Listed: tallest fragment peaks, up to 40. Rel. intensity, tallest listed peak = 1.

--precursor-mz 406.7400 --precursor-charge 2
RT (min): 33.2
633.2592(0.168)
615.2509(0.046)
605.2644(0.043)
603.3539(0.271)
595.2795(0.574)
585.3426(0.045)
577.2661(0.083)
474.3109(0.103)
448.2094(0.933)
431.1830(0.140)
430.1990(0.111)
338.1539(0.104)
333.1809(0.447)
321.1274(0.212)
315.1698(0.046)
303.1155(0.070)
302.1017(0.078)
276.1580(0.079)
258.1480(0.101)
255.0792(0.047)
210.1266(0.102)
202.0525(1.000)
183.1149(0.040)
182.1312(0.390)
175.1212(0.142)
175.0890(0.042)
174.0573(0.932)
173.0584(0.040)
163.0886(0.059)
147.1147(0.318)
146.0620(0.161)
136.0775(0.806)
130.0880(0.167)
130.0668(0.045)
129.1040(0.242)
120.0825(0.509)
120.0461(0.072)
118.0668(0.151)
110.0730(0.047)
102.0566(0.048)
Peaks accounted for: 175.1212 -> y1+, 474.3109 -> y4+, 585.3426 -> y5+, 210.1266 -> b2-H2O+
Hits:
* QVE[-18.0106]SLVR 20%
* QVES[-18.0106]LVR 5%

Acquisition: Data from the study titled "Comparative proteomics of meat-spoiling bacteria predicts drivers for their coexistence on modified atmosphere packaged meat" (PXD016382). Sample conditions: material: bacterial cells; medium: meat simulation medium; time: exponential growth phase. The protein sample was treated with trypsin for digestion. Fragmentation was carried out by HCD, with Q Exactive HF-X as the instrument.